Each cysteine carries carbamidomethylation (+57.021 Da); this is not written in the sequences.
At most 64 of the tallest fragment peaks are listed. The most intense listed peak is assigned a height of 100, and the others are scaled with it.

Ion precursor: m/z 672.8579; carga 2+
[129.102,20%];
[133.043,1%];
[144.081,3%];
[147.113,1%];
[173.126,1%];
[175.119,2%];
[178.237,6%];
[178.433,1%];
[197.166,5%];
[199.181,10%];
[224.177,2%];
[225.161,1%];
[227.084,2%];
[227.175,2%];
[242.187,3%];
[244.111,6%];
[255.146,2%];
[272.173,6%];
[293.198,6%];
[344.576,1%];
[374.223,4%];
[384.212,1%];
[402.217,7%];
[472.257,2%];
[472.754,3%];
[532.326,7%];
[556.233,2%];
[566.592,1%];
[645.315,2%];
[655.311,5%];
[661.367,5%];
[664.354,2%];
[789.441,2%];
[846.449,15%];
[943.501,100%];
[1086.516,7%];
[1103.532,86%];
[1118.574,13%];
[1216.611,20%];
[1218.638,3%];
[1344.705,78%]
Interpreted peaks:
175.119 → y1
272.173 → y2
532.326 → y4
661.367 → y5
846.449 → y7
943.501 → y8
472.257 → y8²⁺
1103.532 → y9
1216.611 → y10
242.187 → b2
402.217 → b3
255.146 → y2-NH3
1086.516 → y9-NH3
224.177 → b2-H2O
225.161 → b2-NH3
384.212 → b3-H2O
374.223 → a3
664.354 → prec-NH3²⁺
1344.705 → prec
133.043 → imm C(cam)
Matches:
- KICPGQEFLPR (prob. 0.99)
Calculated mass: 1343.7020 Da | Precursor error: -0.6 ppm | Neutral mass: 1343.701 Da | Order not fixed by the main ion series: G5-Q6, F8-L9

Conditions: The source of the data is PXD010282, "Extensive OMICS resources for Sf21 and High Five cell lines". The study covers Spodoptera frugiperda and Trichoplusia ni. Sample conditions: strain: High Five; material: cells; extract: tryptic peptides, high pH reversed-phase prefractionated; method: MaxQuant Andromeda peak list, HCD FTMS. Digestion of the proteins employed trypsin. The peak lists were processed by MaxQuant, which moves fragments of known charge to their 1+ m/z.